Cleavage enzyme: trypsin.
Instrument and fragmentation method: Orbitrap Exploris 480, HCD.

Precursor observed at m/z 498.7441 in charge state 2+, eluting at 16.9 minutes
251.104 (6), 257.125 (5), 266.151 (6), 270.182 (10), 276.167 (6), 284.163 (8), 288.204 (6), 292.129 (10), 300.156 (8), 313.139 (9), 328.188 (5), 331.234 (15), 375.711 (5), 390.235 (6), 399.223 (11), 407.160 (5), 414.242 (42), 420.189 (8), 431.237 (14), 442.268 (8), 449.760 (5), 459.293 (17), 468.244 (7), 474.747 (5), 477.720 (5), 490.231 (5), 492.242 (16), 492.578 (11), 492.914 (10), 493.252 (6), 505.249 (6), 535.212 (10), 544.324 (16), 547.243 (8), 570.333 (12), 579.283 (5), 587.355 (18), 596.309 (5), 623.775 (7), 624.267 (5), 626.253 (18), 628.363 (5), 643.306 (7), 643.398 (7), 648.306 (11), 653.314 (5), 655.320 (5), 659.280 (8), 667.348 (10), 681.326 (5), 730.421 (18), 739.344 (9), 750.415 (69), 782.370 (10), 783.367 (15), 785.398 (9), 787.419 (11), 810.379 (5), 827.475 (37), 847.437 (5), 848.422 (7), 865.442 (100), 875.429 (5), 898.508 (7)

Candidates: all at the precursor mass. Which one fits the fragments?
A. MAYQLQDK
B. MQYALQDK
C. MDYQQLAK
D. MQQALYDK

Choice C (MDYQQLAK). Matched b and y ions: 1 for A, 1 for B, 6 for C and 1 for D.

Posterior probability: 0.99
Assignments: 331.234 is y3, 459.293 is y4, 587.355 is y5, 750.415 is y6, 375.711 is y6++, 865.442 is y7, 442.268 is y4-NH3, 847.437 is y7-H2O, 848.422 is y7-NH3, 490.231 is precursor-NH3++, 420.189 is YQQ internal, 535.212 is DYQQ internal